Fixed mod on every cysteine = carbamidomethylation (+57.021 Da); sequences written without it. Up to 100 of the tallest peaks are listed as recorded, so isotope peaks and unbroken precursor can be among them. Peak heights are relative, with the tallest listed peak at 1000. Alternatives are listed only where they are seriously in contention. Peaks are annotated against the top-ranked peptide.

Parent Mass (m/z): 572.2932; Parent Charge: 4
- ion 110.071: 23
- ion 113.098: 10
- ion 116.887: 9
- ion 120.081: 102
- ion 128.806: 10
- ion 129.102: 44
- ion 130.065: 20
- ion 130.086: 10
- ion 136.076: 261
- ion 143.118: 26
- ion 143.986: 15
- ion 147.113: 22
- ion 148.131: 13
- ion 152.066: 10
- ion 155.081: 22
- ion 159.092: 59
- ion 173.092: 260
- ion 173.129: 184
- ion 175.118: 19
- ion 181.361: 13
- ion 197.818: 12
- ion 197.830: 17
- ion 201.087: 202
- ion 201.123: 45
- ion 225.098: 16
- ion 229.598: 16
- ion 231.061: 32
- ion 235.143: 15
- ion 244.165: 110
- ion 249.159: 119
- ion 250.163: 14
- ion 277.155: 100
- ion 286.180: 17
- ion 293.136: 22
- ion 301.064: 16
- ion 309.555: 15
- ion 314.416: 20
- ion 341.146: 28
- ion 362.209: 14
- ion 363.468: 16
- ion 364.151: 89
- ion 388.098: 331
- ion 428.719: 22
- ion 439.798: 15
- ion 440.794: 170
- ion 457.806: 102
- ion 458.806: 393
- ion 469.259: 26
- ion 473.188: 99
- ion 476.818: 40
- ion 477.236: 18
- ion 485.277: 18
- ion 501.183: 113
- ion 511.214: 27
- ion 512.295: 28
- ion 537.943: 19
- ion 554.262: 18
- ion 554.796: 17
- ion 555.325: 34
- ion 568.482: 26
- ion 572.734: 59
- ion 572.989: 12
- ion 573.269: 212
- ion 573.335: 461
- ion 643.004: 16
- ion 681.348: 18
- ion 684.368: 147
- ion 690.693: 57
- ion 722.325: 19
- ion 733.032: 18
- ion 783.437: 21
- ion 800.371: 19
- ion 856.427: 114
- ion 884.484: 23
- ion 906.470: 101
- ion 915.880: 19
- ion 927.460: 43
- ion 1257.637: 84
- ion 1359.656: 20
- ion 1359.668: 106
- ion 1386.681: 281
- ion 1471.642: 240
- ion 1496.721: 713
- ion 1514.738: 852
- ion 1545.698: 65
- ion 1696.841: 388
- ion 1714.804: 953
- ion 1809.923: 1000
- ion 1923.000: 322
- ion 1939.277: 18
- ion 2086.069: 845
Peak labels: 110.071 immonium H | 120.081 immonium F | 136.076 immonium Y | 173.092 a2+ | 173.129 LS-CO internal | 175.118 y1+ | 201.087 b2+ | 201.123 LS internal | 249.159 YL-CO internal | 250.163 YL-CO internal isotope | 277.155 YL internal | 364.151 b3+ | 428.719 y7++ | 477.236 b4+ | 512.295 y4+ | 856.427 y7+ | 927.460 y8+ | 1496.721 y13+ | 1696.841 y15+ | 1809.923 y16+ | 1923.000 y17+ | 2086.069 y18+
Putative peptide: AEYLLSLHGFDLASEQHTVR 0.90
Mods: none
Elemental formula: C102H156N28O32
Calculated mass: 2285.1440 Da
Precursor error: -0.2 ppm
Explained intensity: 45%
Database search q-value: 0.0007

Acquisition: The proteins were cleaved with trypsin. Mass spectrometer: Orbitrap Fusion Lumos. Fragment peaks have been charge-reduced to 1+ wherever their charge could be determined.